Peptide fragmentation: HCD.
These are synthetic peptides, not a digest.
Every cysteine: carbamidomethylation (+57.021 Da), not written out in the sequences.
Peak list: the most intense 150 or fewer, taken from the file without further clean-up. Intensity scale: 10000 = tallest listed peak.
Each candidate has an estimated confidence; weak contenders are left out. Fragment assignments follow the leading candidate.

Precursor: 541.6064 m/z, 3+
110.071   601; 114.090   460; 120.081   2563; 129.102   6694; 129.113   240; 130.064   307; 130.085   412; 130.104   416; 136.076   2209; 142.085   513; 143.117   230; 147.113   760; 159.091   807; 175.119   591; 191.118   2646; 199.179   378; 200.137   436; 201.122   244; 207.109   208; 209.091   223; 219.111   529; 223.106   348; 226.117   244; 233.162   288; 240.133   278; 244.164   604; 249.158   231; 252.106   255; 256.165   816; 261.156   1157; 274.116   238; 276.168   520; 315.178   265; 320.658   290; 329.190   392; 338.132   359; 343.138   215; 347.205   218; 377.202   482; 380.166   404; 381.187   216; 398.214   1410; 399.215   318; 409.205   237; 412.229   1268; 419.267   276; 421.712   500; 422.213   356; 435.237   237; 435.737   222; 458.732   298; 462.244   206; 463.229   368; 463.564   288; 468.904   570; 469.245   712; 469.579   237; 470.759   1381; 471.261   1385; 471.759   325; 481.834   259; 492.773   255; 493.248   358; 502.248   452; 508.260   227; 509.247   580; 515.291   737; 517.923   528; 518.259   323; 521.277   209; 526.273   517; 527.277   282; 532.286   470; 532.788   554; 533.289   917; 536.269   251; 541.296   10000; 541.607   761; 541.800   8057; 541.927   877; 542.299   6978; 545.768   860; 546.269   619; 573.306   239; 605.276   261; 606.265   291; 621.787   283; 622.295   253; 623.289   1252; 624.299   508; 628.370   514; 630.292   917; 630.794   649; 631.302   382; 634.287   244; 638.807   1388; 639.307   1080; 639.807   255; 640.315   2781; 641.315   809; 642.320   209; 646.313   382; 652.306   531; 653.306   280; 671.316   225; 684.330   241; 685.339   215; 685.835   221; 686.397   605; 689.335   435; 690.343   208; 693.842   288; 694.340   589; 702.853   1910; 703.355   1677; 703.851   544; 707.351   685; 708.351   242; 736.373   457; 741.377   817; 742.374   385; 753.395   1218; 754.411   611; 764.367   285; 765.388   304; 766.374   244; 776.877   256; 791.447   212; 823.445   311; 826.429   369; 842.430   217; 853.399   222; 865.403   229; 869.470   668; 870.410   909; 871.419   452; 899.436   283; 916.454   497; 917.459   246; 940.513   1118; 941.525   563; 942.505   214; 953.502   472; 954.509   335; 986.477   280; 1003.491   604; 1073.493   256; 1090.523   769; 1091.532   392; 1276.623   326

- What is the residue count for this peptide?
  It has 13 residues.

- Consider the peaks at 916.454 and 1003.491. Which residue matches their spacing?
  Observed 87.037, residue mass 87.032, matched to serine (S).

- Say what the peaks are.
  110.071: Imm-H
120.081: Imm-F
129.102: y1-H2O+
130.085: y1-NH3+
136.076: Imm-Y
147.113: y1+
159.091: Imm-W
191.118: a2+
219.111: b2+
261.156: y2+
274.116: int(WS)
276.168: int(FK)
315.178: int(KW)
320.658: y5++
329.190: b3-H2O+
338.132: int(SSY)
347.205: b3+
377.202: y6++
380.166: int(NQH)
381.187: y3-NH3+
398.214: y3+
399.215: y3+ isotope
458.732: y7++
468.904: y11+++
493.248: y8-H2O++
502.248: y8++
508.260: y4-H2O+
509.247: y4-NH3+
526.273: y4+
527.277: y4+ isotope
533.289: b4+
541.607: precursor+++
545.768: y9++
546.269: y9++ isotope
623.289: y5-NH3+
630.292: y10-NH3++
630.794: y10-NH3++ isotope
631.302: y10-NH3++ 2nd isotope
638.807: y10++
639.307: y10++ isotope
639.807: y10++ 2nd isotope
640.315: y5+
641.315: y5+ isotope
642.320: y5+ 2nd isotope
689.335: b6-H2O+
690.343: b6-H2O+ isotope
693.842: y11-H2O++
694.340: y11-NH3++
702.853: y11++
703.355: y11++ isotope
703.851: y11++ 2nd isotope
707.351: b6+
708.351: b6+ isotope
736.373: y6-NH3+
753.395: y6+
853.399: b7-NH3+
870.410: b7+
871.419: b7+ isotope
899.436: y7-NH3+
916.454: y7+
917.459: y7+ isotope
986.477: y8-NH3+
1003.491: y8+
1073.493: y9-NH3+
1090.523: y9+
1091.532: y9+ isotope
1276.623: y10+

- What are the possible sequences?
    AFKWSSYLNQHNK	99%